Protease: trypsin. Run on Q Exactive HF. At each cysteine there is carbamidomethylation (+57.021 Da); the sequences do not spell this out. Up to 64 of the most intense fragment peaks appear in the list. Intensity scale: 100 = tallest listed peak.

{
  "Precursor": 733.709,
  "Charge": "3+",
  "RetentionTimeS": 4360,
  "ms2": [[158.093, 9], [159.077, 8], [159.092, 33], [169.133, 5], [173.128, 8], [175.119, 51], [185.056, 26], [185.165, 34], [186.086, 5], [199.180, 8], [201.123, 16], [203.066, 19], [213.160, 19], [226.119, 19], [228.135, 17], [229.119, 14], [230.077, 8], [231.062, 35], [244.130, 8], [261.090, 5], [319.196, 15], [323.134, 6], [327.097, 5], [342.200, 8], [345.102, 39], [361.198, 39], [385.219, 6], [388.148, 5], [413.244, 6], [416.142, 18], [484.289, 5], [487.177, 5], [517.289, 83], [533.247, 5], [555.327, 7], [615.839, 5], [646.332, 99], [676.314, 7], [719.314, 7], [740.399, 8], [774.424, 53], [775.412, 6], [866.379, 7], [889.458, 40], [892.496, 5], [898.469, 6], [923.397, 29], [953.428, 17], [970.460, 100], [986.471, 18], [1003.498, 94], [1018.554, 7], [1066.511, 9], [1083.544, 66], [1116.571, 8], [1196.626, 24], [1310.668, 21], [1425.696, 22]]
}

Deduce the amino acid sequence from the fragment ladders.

Charge 3+ and m/z 733.709 put the neutral mass of the precursor at 2198.105 Da.

y ladder, starting at 19.018 for water plus a proton, read from the C-terminus:
y1 175.119: +156.101 = R
y2 361.198: +186.079 = W
y? 517.289: +156.091 = a mass that would fit R, or G + V
y? 646.332: +129.043 = E
y? 774.424: +128.092 = K
y? 889.458: +115.034 = D
y? 1003.498: +114.040 = N
y? 1116.571: +113.073 = L/I
Interval from the last y ion to the full peptide (MH+): 1082.54 = a gap, left open

b ladder, read from the N-terminal end, beginning with a proton (1.007):
b2 231.062: +230.055 = a mass that would fit D + D
b3 345.102: +114.040 = N
b4 416.142: +71.040 = A
b5 487.177: +71.035 = A
b? 970.460: +483.283 = a gap, left open
b? 1083.544: +113.084 = L/I
b? 1196.626: +113.082 = L/I
b? 1310.668: +114.042 = N
b? 1425.696: +115.028 = D

Putting the steps together: <gap 230.055>NAA<gap 483.283>LLNDKE<gap 156.091>WR. This is not a full sequence. I and L are not distinguished.

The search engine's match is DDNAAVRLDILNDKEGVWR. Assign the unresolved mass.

- DD: calculated 230.054, observed 230.055
- VRLD: calculated 483.281, observed 483.283
- GV: calculated 156.090, observed 156.091
Calculated mass 2198.108 Da; observed 2198.105 Da.

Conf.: confident
Explained peaks: 158.093 [y1-NH3], 159.092 [imm(W)], 175.119 [y1], 186.086 [internal NA], 201.123 [internal LD-CO], 203.066 [a2], 228.135 [internal LN], 229.119 [internal LD], 230.077 [internal DN], 231.062 [b2], 244.130 [internal DK], 327.097 [b3-H2O], 342.200 [internal LDI], 345.102 [b3], 361.198 [y2], 385.219 [internal RLD], 388.148 [a4], 416.142 [b4], 484.289 [internal VRLD], 487.177 [b5], 517.289 [y4], 646.332 [y5], 774.424 [y6], 889.458 [y7], 892.496 [y15++], 953.428 [b9-NH3], 970.460 [b9], 986.471 [y8-NH3], 1003.498 [y8], 1066.511 [b10-NH3], 1083.544 [b10], 1116.571 [y9], 1196.626 [b11], 1310.668 [b12], 1425.696 [b13]